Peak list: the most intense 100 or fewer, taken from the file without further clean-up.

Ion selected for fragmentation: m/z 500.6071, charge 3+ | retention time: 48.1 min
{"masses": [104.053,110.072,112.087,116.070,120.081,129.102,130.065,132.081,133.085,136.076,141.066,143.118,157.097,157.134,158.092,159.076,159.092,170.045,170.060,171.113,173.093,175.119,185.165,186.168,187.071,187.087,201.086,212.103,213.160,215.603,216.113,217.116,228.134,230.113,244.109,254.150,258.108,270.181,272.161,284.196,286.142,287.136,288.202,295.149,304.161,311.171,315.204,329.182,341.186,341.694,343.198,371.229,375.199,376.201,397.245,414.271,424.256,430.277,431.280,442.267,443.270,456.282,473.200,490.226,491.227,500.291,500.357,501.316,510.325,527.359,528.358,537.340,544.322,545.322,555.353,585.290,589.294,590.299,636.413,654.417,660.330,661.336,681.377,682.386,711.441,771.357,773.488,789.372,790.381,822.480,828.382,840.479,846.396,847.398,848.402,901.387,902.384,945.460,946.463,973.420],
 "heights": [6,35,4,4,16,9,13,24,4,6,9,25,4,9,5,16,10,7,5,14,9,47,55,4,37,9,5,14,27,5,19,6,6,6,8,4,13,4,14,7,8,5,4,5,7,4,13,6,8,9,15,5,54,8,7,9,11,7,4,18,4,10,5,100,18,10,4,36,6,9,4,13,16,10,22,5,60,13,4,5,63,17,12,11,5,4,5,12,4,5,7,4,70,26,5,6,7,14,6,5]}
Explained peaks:
| m/z | ion |
|---|---|
| 175.119 | y1 |
| 304.161 | y2 |
| 375.199 | y3 |
| 490.226 | y4 |
| 589.294 | y5 |
| 295.149 | y5++ |
| 660.330 | y6 |
| 789.372 | y7 |
| 846.396 | y8 |
| 945.460 | y9 |
| 213.160 | b2 |
| 284.196 | b3 |
| 442.267 | b5 |
| 555.353 | b6 |
| 654.417 | b7 |
| 711.441 | b8 |
| 840.479 | b9 |
| 158.092 | y1-NH3 |
| 287.136 | y2-NH3 |
| 473.200 | y4-NH3 |
| 286.142 | y5-H2O++ |
| 771.357 | y7-H2O |
| 828.382 | y8-H2O |
| 424.256 | b5-H2O |
| 537.340 | b6-H2O |
| 636.413 | b7-H2O |
| 822.480 | b9-H2O |
| 185.165 | a2 |
| 414.271 | a5 |
| 527.359 | a6 |
| 129.102 | int(VG-CO) |
| 141.066 | int(TG-H2O) |
| 143.118 | int(VA-CO) |
| 157.097 | int(VG) |
| 159.076 | int(TG) |
| 171.113 | int(VA) |
| 173.093 | int(AT) |
| 187.071 | int(GE) |
| 201.086 | int(EA) |
| 212.103 | int(ATG-H2O) |
| 230.113 | int(ATG) |
| 254.150 | int(VAT-H2O) |
| 258.108 | int(GEA) |
| 270.181 | int(GLV) |
| 272.161 | int(VAT) |
| 329.182 | int(VATG) |
| 343.198 | int(ATGL) |
| 371.229 | int(TGLV) |
| 112.087 | imm(R-NH3) |
| 186.168 | a2 M+1 |
| 376.201 | y3 M+1 |
| 443.270 | b5 M+1 |
| 491.227 | y4 M+1 |
| 528.358 | a6 M+1 |
| 590.299 | y5 M+1 |
| 661.336 | y6 M+1 |
| 790.381 | y7 M+1 |
| 847.398 | y8 M+1 |
| 848.402 | y8 M+2 |
| 946.463 | y9 M+1 |
Peptide call: LVATGLVGEAVDAER
Assignment confidence: very strong
Mass error: +0.2 ppm
Bonds covered: 12 of 14
Protein's organism: Frankia alni
Stretches of unproven order: L1-V2, T4-G5

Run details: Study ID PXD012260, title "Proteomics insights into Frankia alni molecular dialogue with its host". The analysed material came from Frankia alni ACN14a. Sample details: strain: ACN14a. The protease here was trypsin. Analysis was carried out on Q Exactive.